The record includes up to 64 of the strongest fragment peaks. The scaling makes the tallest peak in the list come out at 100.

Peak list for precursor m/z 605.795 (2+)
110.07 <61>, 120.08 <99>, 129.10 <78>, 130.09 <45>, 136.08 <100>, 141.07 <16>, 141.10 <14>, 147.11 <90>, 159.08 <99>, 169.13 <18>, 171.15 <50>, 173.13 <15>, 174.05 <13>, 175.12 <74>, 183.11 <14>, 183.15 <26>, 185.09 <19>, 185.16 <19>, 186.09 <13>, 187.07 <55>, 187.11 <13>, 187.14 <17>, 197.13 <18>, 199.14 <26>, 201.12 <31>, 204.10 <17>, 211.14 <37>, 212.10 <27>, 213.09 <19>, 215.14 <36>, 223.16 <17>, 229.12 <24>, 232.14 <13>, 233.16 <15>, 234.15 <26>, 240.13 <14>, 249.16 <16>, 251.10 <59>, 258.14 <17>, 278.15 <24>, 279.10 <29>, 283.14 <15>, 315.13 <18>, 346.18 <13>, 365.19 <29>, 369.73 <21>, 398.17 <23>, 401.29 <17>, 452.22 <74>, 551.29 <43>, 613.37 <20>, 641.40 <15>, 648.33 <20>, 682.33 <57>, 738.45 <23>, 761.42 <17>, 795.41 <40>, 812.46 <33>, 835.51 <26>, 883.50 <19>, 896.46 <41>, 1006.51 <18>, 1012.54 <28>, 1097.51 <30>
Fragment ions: y1-H2O (129.10) | y1-NH3 (130.09) | y1 (147.11) | a2 (159.08) | b2 (187.07) | y2 (278.15) | b3 (315.13) | int. TLM (346.18) | y3 (365.19) | b4-H2O (398.17) | y4 (452.22) | y5 (551.29) | y6 (682.33) | y7 (795.41) | y8 (896.46) | y9-H2O (1006.51)
Best hit: DAQTLMVSSMK
Certainty: very high
Modifications: none
Measured neutral mass: 1209.575 Da

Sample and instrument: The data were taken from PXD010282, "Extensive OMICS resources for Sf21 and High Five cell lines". Species listed for the study: Spodoptera frugiperda and Trichoplusia ni. Sample conditions: strain: Sf21; material: cells; extract: tryptic peptides, high pH reversed-phase prefractionated; method: MaxQuant Andromeda peak list, HCD FTMS. Protease: trypsin. Where isotope peaks gave a fragment's charge, it was converted to its singly charged m/z.